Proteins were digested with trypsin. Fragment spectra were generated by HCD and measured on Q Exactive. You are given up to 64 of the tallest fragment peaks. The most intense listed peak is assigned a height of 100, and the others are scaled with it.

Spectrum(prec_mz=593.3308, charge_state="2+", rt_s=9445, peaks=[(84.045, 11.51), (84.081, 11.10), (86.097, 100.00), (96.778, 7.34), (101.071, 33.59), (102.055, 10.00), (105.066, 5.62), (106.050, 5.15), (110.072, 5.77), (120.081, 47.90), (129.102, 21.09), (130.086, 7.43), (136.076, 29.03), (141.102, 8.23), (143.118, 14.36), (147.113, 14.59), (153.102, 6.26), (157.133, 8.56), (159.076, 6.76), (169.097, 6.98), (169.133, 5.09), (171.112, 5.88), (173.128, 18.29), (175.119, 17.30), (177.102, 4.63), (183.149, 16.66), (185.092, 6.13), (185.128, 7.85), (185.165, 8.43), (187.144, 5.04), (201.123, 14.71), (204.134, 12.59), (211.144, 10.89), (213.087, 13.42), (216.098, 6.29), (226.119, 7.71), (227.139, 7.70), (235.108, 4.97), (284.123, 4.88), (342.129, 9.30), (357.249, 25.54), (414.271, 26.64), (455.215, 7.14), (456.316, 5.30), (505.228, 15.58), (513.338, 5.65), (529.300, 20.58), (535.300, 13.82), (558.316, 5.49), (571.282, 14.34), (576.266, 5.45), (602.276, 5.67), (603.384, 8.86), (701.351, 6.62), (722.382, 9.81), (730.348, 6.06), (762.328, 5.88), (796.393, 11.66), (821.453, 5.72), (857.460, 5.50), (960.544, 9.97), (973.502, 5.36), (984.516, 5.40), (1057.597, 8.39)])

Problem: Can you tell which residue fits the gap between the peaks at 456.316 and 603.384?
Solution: The spacing comes out at 147.068. That corresponds to phenylalanine (F), residue mass 147.068.

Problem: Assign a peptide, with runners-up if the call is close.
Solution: [+57.0215]-APDELFVPIK, 0.85

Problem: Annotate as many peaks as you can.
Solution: 86.097 imm L/I, 120.081 imm F, 101.071 a1, 357.249 y3, 129.102 y1-18, 529.300 y9(2+), 505.228 DELF internal, 147.113 y1, 84.045 imm E-18, 84.081 imm K-17, 102.055 imm E, 960.544 y8, 342.129 PDE internal, 603.384 y5, 1057.597 y9, 226.119 b2, 130.086 y1-17, 455.215 PDEL internal, 701.351 PDELFV internal, 730.348 b6, 456.316 y4

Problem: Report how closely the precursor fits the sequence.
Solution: Error +2.5 ppm vs. calculated m/z 593.3293.

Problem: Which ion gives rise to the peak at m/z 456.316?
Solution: The ion y4 accounts for m/z 456.316: the last 4 residues (VPIK), charge 1+.

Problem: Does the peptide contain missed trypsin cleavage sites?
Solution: No missed cleavages.